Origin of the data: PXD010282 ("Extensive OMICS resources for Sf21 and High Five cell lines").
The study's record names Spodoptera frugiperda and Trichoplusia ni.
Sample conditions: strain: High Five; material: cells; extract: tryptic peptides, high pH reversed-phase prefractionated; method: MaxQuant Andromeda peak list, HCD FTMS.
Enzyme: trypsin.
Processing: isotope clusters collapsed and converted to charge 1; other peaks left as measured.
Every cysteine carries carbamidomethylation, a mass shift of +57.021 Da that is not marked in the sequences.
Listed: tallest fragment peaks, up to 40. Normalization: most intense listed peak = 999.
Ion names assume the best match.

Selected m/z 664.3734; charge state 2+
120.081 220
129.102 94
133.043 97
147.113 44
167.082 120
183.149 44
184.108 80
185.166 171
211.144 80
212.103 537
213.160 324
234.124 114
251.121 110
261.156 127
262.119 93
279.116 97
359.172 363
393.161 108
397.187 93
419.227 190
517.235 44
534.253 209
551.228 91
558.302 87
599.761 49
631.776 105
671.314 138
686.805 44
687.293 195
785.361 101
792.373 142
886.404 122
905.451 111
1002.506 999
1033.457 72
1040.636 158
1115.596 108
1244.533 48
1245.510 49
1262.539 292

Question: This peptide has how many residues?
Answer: Its length is 11 residues.

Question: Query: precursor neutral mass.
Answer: 1326.732 Da, the result of (m/z minus 1.00728) times 2.

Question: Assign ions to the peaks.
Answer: 133.043 is immonium C(cam) | 185.166 is a2 | 213.160 is b2 | 551.228 is y4 | 558.302 is y9++ | 792.373 is y6 | 905.451 is y7 | 1002.506 is y8 | 1115.596 is y9

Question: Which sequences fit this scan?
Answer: IVLPLQLSCER
Match confidence: 99%

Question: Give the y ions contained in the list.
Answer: y4, y6, y7, y8 and y9.